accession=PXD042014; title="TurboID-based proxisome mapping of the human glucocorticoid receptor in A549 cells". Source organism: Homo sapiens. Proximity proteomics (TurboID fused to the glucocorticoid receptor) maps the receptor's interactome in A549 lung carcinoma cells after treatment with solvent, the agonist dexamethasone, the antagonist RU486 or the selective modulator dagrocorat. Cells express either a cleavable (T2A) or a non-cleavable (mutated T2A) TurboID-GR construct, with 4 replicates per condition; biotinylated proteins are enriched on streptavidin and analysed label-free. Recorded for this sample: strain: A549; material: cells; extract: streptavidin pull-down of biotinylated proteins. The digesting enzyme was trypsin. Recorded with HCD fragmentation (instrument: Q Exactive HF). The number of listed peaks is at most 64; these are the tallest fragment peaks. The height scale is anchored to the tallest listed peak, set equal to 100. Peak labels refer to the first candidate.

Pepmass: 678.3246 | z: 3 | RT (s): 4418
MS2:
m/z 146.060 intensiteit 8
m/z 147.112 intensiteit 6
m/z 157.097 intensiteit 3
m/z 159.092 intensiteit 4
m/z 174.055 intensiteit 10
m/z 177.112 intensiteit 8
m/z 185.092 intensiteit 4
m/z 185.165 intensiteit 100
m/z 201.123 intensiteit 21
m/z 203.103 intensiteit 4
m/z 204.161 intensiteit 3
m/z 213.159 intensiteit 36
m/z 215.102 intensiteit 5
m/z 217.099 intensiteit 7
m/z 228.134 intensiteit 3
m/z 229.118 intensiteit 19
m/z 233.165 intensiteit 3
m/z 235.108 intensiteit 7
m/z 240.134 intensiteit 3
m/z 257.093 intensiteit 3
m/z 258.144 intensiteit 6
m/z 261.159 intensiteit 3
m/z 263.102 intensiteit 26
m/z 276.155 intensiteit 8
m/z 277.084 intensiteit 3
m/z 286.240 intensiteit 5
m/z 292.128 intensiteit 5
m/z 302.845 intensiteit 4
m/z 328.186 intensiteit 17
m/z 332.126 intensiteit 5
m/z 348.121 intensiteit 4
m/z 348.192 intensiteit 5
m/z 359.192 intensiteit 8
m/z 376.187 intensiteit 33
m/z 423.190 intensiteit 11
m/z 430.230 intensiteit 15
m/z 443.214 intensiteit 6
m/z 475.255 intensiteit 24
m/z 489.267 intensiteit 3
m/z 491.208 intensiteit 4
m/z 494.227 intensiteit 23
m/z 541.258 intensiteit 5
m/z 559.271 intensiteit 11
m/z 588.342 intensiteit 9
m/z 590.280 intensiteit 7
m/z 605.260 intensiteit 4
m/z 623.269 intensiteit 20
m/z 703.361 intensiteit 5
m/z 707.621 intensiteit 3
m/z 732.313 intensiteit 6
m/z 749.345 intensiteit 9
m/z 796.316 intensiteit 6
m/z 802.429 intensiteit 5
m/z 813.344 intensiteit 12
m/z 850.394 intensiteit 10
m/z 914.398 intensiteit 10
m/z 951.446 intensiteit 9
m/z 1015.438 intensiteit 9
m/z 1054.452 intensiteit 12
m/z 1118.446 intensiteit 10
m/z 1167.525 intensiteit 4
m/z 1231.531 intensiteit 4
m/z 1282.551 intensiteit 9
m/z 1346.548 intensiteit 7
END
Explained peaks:
y1 147.112
immonium W 159.092
internal-TT-18 185.092
a2 185.165
internal-DI-28 201.123
internal-TT 203.103
b2 213.159
internal-VD 215.102
internal-LC 217.099
internal-DI 229.118
internal-IF-28 233.165
internal-FD-28 235.108
y2-18 258.144
internal-IF 261.159
internal-FD 263.102
y2 276.155
internal-M[+15.9949]E 277.084
internal-TW[+3.9949] 292.128
internal-DIV 328.186
internal-DLC 332.126
internal-EAM[+15.9949] 348.121
y3-64 359.192
internal-IFD 376.187
y3 423.190
y4-64 430.230
internal-DIVD 443.214
b4 475.255
internal-IFDI 489.267
y4 494.227
y5-64 559.271
b5 588.342
y5-18 605.260
y5 623.269
y6-64 749.345
y6-17 796.316
b7 802.429
y6 813.344
y7-64 850.394
y7 914.398
y8-64 951.446
y8 1015.438
y9-64 1054.452
y9 1118.446
y10-64 1167.525
y10 1231.531
y11 1346.548
Proposed peptide: VIFDIVDLCTTW[+3.9949]EAM[+15.9949]EK
How sure: 90%
Other possibilities: none
Mods: oxidation to kynurenine on W12 and oxidation on M15
Chemical formula: C90H141N19O30S2
Mass error: -0.7 ppm
Matched intensity: 85%
Bonds covered: 14 of 16
Protein: Aldo-keto reductase family 1 member C3 (AKR1C3, P42330)
Protein positions: 137-153
Taxon: Homo sapiens
Measured neutral mass: 2031.952 Da
Order not shown by the fragments: V1-I2, F3-D4